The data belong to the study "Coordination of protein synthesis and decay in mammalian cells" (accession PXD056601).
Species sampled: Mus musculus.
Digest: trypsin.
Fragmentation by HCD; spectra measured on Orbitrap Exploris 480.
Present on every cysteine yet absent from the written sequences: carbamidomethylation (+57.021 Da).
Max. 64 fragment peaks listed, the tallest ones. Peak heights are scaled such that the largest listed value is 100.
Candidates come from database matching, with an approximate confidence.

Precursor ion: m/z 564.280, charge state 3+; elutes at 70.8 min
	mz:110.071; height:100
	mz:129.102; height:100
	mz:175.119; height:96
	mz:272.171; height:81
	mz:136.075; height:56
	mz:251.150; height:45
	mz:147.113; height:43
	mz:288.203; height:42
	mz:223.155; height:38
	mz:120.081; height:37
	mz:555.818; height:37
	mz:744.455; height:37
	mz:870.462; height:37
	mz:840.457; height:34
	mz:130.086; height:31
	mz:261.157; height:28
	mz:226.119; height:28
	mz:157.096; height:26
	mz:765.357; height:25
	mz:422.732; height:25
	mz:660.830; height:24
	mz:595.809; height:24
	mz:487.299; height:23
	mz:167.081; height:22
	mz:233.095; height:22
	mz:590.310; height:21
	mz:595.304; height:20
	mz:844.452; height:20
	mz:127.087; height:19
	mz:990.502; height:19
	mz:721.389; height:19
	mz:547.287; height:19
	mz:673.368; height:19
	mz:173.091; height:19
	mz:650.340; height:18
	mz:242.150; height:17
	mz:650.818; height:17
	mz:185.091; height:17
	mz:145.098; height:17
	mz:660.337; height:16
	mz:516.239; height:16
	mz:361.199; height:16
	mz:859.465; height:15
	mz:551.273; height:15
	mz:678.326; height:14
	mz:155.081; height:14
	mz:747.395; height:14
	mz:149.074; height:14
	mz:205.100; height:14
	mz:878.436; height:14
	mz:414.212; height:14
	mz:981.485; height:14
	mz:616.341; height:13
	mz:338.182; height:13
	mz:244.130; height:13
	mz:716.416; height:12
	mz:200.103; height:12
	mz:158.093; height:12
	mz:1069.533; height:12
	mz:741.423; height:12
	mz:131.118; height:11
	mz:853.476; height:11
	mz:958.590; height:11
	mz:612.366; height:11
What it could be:
#1 EMLQAQMDKEAQIR 0.99
Modified residues: none
Elemental formula: C69H119N21O24S2
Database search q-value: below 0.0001
From protein: Stalled ribosome sensor GCN1 (Gcn1, E9PVA8)
Position in protein: 832-845
Protein's organism: Mus musculus
Order not shown by the fragments: E1-Q4, A5-Q6, D8-K9, A11-Q12
Labelled peaks:
175.119,y1+
288.203,y2+
487.299,y4+
616.341,y5+
859.465,y7+
990.502,y8+
595.304,y10++
158.093,y1-NH3+
551.273,y9-NH3++
650.818,y11-NH3++
233.095,a2+
595.809,y10++ M+1